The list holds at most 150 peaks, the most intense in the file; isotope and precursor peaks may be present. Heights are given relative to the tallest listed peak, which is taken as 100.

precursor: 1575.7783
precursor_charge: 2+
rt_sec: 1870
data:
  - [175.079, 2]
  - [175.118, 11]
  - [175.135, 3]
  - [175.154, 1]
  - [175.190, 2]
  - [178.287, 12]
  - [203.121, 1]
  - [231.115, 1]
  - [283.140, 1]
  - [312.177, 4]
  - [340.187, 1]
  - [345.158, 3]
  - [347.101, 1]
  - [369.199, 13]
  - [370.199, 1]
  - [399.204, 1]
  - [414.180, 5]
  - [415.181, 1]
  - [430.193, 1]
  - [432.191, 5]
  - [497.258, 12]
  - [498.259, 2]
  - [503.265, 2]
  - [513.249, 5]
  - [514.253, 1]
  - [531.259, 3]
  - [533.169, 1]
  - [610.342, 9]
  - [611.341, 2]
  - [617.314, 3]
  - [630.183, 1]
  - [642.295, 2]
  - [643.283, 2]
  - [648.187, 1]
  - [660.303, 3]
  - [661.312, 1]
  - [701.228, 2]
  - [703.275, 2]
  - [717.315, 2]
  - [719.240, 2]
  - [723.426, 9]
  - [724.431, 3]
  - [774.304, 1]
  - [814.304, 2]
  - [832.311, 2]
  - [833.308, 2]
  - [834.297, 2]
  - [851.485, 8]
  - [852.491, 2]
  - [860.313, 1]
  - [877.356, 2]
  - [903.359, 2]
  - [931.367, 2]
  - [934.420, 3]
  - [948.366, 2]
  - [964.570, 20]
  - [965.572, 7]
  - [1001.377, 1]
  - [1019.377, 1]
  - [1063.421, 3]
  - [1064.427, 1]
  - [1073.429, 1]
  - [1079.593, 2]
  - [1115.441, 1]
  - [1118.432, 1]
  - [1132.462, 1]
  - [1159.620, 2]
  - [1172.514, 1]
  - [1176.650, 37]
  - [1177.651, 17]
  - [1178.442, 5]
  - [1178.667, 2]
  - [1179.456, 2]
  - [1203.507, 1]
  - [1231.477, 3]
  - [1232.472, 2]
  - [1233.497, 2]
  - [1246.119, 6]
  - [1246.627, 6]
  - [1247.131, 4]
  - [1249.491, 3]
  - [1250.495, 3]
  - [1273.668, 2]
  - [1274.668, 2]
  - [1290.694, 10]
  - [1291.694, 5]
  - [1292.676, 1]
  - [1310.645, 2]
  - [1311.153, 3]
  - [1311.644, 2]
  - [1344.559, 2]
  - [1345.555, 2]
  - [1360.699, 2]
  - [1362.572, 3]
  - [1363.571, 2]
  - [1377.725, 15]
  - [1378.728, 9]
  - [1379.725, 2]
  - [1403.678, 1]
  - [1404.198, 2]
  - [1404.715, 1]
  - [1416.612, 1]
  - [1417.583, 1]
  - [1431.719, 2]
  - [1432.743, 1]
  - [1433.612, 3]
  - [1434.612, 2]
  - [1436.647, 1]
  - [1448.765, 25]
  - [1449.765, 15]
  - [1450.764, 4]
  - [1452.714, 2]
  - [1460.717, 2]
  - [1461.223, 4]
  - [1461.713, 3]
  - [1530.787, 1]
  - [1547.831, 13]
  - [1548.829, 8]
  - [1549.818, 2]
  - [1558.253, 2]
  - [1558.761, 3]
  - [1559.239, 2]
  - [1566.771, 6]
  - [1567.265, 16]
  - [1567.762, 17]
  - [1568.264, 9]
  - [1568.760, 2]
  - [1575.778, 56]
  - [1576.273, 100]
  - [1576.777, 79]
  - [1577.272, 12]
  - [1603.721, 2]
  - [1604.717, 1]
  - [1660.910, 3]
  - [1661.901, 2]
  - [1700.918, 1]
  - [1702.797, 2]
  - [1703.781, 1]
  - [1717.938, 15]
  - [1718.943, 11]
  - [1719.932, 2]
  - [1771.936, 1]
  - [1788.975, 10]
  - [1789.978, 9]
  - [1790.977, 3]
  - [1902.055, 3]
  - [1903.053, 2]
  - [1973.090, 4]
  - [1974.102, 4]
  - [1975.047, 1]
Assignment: MVNSVEGC[+57.0215]ADDALAGLVASNPDLQLLQGHR (prob. 90%)
Mods: carbamidomethylation on C8
Chemical formula: C131H216N40O46S2
Calculated monoisotopic mass: 3149.5234 Da
Mass error: +5.9 ppm
Share of listed intensity explained: 89%
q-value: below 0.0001
Source protein: Triokinase/FMN cyclase (Tkfc, Q8VC30)
Residues: 6-35
Organism: Mus musculus
Assignments: precursor(2+)+i 1576.273; precursor(2+)+2i 1576.777; precursor(2+) 1575.778; y10 1176.650; y13 1448.765; y8 964.570; y10+i 1177.651; precursor-17(2+)+i 1567.762; precursor-17(2+) 1567.265; y16 1717.938; y12 1377.725; y13+i 1449.765; y3 369.199; y14 1547.831; precursor(2+)+3i 1577.272; y4 497.258; y16+i 1718.943; y1 175.118; y17 1788.975; y11 1290.694; y17+i 1789.978; precursor-17(2+)+2i 1568.264; y5 610.342; y12+i 1378.728; y6 723.426; y14+i 1548.829; y7 851.485; y8+i 965.572; y24(2+)+i 1246.627; precursor-18(2+) 1566.771; y24(2+) 1246.119; b4-18 414.180; b5-18 513.249; b4 432.191; b11 1178.442; y11+i 1291.694; y19+i 1974.102; y19 1973.090; y13+2i 1450.764; y28(2+)+i 1461.223; y24(2+)+2i 1247.131; y2 312.177; b12 1249.491; y25(2+)+i 1311.153; b5 531.259; y18 1902.055; b3 345.158; y28(2+)+2i 1461.713; y15 1660.910; b6 660.303; b14 1433.612; b10 1063.421; b13 1362.572; b12-18 1231.477; y17+2i 1790.977; b12+i 1250.495; y6+i 724.431; precursor-17(2+)+3i 1568.760; y25(2+) 1310.645; y15+i 1661.901; y12-17 1360.699; b12-18+i 1232.472; y16+2i 1719.932; y9 1079.593; b13+i 1363.571; y18+i 1903.053; y5+i 611.341; y7+i 852.491; b14+i 1434.612; y28(2+) 1460.717; b13-18 1344.559; b6-18 642.295; y10-17 1159.620; b8 877.356; b13-18+i 1345.555; y4+i 498.259; b16 1603.721; y25(2+)+2i 1311.644; y11-17 1273.668; y12+2i 1379.725; a5 503.265; y11-17+i 1274.668; b9-17 931.367; b6-17 643.283; b6+i 661.312; y16-17 1700.918; b2 231.115; b5-18+i 514.253; b16+i 1604.717; int NSVE 430.193; y3+i 370.199; y17-17 1771.936; a2 203.121; int EGC[+57.0215] 347.101; int DDAL 415.181; b10+i 1064.427

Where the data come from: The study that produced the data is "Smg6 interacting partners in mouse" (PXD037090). Source species: Mus musculus. Adult mouse testis lysate in nondenaturing buffer; IP with anti-SMG6, anti-SMG7 or rabbit IgG on Dynabeads Protein G; washed; nanoLC (C18, 30 min gradient) Orbitrap MS with HCD data-dependent acquisition. Recorded for this sample: material: chromatoid body from testis; genotype: control (Smg6 floxed, Ngn3-Cre negative); extract: DDX4 immunoprecipitation (chromatoid body isolation). The enzyme used for digestion was trypsin. Measured on LTQ Orbitrap Elite (HCD).